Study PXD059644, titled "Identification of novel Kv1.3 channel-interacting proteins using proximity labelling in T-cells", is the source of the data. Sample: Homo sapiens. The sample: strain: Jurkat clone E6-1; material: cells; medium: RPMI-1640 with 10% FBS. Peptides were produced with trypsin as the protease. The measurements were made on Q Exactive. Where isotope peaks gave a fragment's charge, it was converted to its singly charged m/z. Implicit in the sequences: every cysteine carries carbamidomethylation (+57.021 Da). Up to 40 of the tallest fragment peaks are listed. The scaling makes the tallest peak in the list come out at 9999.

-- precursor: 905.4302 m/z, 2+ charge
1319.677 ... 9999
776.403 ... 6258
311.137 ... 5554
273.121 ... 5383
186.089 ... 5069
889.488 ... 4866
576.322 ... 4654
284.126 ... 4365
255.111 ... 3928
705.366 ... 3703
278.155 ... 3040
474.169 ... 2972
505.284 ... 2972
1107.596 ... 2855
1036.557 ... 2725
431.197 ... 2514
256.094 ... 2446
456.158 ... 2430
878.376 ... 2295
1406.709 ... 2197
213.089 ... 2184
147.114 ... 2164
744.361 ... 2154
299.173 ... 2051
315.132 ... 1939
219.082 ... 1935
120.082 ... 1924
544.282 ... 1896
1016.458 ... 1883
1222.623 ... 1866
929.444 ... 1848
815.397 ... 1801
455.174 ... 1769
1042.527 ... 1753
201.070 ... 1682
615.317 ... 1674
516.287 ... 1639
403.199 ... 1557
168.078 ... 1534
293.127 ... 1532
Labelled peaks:
  147.114 y1 +K
  278.155 y2 +M
  505.284 y4 +NL
  576.322 y5 +A
  705.366 y6 +E
  776.403 y7 +A
  889.488 y8 +L
  1036.557 y9 +F
  1107.596 y10 +A
  1222.623 y11 +D
  1319.677 y12 +P
  1406.709 y13 +S
  186.089 b2 +QG
  273.121 b3 +S
  168.078 b2-H2O
  255.111 b3-H2O
  256.094 b3-NH3
  474.169 b5-NH3
  1016.458 b10-H2O
  201.070 int(SM-H2O)
  213.089 int(PD)
  219.082 int(SM)
  284.126 int(PDA)
  299.173 int(ANL)
  315.132 int(EAN)
  431.197 int(PDAF)
  544.282 int(PDAFL)
  615.317 int(PDAFLA)
  120.082 imm. F
Assignment: QGSMSPDAFLAEANLMK
Assignment confidence: confident, 99%
PTMs: none
Theoretical neutral mass: 1808.8437 Da
Mass error: +1.2 ppm
Cleavages seen: 14 of 16
From protein: Tyrosine-protein kinase Lck (LCK, P06239)